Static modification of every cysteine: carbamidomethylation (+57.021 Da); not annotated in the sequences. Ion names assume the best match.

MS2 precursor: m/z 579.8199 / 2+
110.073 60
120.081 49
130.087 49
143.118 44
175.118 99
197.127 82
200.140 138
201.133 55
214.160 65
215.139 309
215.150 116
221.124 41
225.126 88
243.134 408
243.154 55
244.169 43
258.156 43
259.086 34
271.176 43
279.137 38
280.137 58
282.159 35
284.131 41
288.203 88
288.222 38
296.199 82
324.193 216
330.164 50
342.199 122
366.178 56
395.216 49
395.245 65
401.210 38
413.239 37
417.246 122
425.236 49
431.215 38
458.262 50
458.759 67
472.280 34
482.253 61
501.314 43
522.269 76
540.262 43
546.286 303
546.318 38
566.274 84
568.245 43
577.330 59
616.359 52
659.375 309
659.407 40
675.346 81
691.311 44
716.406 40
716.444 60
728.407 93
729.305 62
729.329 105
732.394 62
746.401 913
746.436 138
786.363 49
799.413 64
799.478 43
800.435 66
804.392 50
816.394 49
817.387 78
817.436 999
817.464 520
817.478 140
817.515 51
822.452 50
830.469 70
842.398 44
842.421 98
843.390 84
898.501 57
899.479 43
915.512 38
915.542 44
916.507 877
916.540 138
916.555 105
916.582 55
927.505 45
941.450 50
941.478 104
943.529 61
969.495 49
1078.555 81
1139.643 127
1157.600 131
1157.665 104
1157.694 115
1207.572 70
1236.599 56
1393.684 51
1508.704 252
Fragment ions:
- 175.118: y1 +R
- 288.203: y2 +L
- 417.246: y3 +E
- 546.286: y4 +E
- 659.375: y5 +L
- 746.401: y6 +S
- 817.436: y7 +A
- 916.507: y8 +V
- 458.759: y8^2
- 243.134: b2 +EL
- 342.199: b3 +V
- 413.239: b4 +A
- 271.176: y2-NH3
- 898.501: y8-H2O
- 899.479: y8-NH3
- 225.126: b2-H2O
- 324.193: b3-H2O
- 215.139: a2
- 330.164: internal SLE
Top hit: ELVASLEELR
Confidence: 0.99
Could also be: none
PTMs: none
Formula: C50H87N13O18
Theoretical neutral mass: 1157.6292 Da
Precursor error: -3.4 ppm
Matched intensity: 47%
Bonds covered: 8 of 9
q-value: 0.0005
Taxon: Strongyloides stercoralis

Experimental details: In terms of species, the sample is from Strongyloides stercoralis. Experimental condition: material: infective third-stage larvae (iL3); time: 3 days agar plate culture; extract: RapiGest SF in TEAB lysate, tryptic digest. Proteolysis: trypsin. Note that the instrument was TripleTOF 5600.